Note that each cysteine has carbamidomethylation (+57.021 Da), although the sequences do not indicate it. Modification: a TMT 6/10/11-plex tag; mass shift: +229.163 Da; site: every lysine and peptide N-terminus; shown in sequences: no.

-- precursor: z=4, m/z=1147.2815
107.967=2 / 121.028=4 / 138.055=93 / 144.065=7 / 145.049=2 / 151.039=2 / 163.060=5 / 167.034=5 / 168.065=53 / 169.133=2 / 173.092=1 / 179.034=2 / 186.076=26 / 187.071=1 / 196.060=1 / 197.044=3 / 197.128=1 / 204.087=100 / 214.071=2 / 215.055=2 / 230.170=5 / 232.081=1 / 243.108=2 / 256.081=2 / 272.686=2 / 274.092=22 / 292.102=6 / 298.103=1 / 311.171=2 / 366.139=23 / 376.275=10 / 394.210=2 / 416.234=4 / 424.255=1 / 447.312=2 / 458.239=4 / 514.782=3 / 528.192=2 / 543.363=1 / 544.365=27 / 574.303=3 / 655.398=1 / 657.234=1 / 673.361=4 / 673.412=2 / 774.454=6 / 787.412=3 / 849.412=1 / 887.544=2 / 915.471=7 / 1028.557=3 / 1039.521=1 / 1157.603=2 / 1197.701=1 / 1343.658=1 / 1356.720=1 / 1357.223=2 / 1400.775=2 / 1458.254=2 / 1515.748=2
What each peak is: 138.055 HexNAc fragment, 144.065 HexNAc fragment, 168.065 HexNAc-2H2O, 169.133 int. PV-CO, 173.092 int. AT, 186.076 HexNAc-H2O, 187.071 int. EG, 197.128 int. PV, 204.087 HexNAc, 230.170 cleaved tag, 243.108 int. NQ, 272.686 y3++, 274.092 NeuAc-H2O, 292.102 NeuAc, 311.171 int. PVN, 366.139 HexHexNAc, 376.275 y1, 416.234 b2, 424.255 int. PVNL, 447.312 y2, 528.192 Hex2HexNAc, 544.365 y3, 574.303 b4, 655.398 y4-H2O, 657.234 HexHexNAcNeuAc, 673.412 y4, 774.454 y5, 787.412 b6, 887.544 y6, 915.471 b7, 1028.557 b8, 1157.603 b9, 1197.701 y9, 1343.658 b11, 1356.720 Y0++, 1357.223 Y0++ 13C, 1458.254 Y1++, 1515.748 b13
Hits: {"ADGTVNQIEGEATPVN(+1872.65)LTEPAK via the M+1 peak": "fairly high, 90%"}
Modified residues: an N-glycan of composition HexNAc3Hex6NeuAc1 on N16
Elemental formula: C182[13C]8H312N32[15N]2O94
Calculated mass: 4584.0888 Da
Intensity explained: 89%
Bond coverage: 14 of 21
Stretches of unproven order: A1-D2, G3-T4, V5-N6, G10-E11, A12-T13, P14-N16

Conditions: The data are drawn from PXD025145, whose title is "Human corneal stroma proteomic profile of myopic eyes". organism=Homo sapiens. Experimental condition: run type: fraction series; material: corneal stroma tissue (surgical lenticule); clinical group: myopia; tmt channels: low myopia (3 pools) and high myopia (3 pools); fraction: fraction 2. The enzyme used for digestion was trypsin. The peptide ions were fragmented by HCD; the mass spectrometer was Q Exactive.